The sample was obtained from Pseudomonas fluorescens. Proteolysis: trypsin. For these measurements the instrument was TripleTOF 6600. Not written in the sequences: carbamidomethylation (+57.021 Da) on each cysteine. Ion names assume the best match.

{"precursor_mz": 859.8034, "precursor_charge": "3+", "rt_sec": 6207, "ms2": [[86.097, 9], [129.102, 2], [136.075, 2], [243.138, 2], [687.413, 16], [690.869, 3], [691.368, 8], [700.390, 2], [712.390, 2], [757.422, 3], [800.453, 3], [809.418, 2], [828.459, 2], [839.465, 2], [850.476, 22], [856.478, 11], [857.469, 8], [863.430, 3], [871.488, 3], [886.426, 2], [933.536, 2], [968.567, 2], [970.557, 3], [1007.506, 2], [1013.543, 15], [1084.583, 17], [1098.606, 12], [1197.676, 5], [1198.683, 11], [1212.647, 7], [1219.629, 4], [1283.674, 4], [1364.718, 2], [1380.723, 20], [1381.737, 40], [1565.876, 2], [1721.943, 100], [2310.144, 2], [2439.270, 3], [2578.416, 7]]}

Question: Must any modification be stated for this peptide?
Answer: Nope.

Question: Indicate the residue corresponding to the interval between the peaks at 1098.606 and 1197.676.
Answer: The separation is 99.070, consistent with valine (V) at residue mass 99.068.

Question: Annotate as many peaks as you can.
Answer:
687.41	y6
850.48	y7 +Y
1013.54	y8 +Y
1084.58	y9 +A
1212.65	y10 +Q
1283.67	y11 +A
1380.72	y12 +P
690.87	y12++
1721.94	y15 +LEV
700.39	b6
757.42	b7 +G
856.48	b8 +V
1098.61	b10 +LE
1197.68	b11 +V
839.47	b8-NH3
86.10	immonium L/I
136.08	immonium Y

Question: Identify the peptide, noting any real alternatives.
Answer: TEKDLLGVLEVPAQAYYGIQTLR
Assignment confidence: 99%